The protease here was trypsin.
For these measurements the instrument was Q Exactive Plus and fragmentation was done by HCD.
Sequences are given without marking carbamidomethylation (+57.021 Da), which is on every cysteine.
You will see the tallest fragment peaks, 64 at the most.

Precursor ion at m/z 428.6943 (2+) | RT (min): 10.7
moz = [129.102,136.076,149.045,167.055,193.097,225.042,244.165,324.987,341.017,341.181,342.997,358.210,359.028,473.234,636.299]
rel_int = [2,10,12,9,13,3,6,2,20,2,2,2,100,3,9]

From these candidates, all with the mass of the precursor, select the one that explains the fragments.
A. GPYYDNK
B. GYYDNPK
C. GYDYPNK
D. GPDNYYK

(B)
Matching the b and y ions to the spectrum gives 0 for A, 4 for B, 2 for C and 1 for D.

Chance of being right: 0.99
Identified fragments:
244.165: y2
358.210: y3
473.234: y4
636.299: y5
129.102: y1-18
341.181: y3-17
193.097: a2
136.076: imm Y